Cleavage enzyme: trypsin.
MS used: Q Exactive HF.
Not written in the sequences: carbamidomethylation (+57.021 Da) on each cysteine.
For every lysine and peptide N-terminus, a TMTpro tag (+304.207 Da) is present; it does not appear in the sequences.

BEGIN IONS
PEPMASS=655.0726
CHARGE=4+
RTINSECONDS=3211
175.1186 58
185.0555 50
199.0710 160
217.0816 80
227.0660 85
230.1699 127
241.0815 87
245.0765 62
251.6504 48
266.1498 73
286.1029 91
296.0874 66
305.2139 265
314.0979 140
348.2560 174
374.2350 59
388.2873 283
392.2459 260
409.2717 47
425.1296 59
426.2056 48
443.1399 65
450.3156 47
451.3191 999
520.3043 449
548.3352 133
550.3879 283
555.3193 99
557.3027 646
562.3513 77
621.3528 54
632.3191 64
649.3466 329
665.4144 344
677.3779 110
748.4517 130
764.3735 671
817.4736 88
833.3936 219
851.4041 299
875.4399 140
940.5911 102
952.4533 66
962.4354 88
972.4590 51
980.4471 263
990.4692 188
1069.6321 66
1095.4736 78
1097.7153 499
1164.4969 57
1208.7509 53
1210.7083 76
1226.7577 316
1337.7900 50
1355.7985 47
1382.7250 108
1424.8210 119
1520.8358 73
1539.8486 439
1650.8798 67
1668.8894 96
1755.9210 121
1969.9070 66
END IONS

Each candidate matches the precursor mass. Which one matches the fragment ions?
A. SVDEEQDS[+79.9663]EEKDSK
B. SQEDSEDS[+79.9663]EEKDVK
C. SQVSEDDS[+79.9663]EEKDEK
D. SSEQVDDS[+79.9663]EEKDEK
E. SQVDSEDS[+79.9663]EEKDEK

Answer: B
The number of matched b and y ions is 2 for A, 13 for B, 3 for C, 2 for D and 3 for E.

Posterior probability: 99%
Fragment ions:
- SE-H2O internal, 199.0710
- SE internal, 217.0816
- ED-H2O internal, 227.0660
- ED internal, 245.0765
- intact tag, 305.2139
- b1, 392.2459
- y1, 451.3191
- b2, 520.3043
- KD internal, 548.3352
- y2, 550.3879
- EK internal, 562.3513
- a3, 621.3528
- b3-NH3, 632.3191
- b3, 649.3466
- y3, 665.4144
- EKD internal, 677.3779
- b4, 764.3735
- b5-H2O, 833.3936
- b5, 851.4041
- a6, 952.4533
- b6-H2O, 962.4354
- b6, 980.4471
- b7, 1095.4736
- y4, 1097.7153
- b8-H3PO4, 1164.4969
- y5-H2O, 1208.7509
- y5, 1226.7577
- y6-H2O, 1337.7900
- y6, 1355.7985
- y7-H3PO4, 1424.8210
- y8-H3PO4, 1539.8486
- y9-H3PO4, 1668.8894
- y10-H3PO4, 1755.9210
- b12-H3PO4, 1969.9070